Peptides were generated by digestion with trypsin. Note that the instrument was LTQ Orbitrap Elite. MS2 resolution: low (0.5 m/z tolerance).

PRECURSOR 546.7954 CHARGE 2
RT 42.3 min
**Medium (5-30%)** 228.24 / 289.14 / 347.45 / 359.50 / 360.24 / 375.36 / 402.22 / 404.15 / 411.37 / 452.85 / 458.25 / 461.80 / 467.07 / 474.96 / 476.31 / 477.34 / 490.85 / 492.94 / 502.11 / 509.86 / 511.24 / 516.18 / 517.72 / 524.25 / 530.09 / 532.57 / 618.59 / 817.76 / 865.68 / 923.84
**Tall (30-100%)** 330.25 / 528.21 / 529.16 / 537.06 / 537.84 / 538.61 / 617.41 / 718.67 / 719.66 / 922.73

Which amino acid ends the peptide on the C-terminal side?
Arginine, R.

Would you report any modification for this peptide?
Modifications to report: none.

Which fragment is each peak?
* 289.14 = y3 +GGR
* 360.24 = y4 +A
* 617.41 = y7 +GSL
* 718.67 = y8 +T
* 865.68 = y9 +F
* 922.73 = y10 +G
* 461.80 = y10^2+
* 228.24 = b3 +AVG
* 375.36 = b4 +F
* 476.31 = b5 +T
* 458.25 = b5-18
* 347.45 = a4
* 537.84 = p-18^2+
* 618.59 = y7 isotope
* 719.66 = y8 isotope
* 923.84 = y10 isotope

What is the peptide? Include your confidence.
AVGFTGSLAGGR
Est. probability: 99%
Also possible: none found

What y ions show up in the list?
y3, y4, y7, y8, y9 and y10.

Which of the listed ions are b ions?
b3, b4 and b5.

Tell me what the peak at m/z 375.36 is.
That peak, m/z 375.36, is b4: the first 4 residues (AVGF), charge 1+.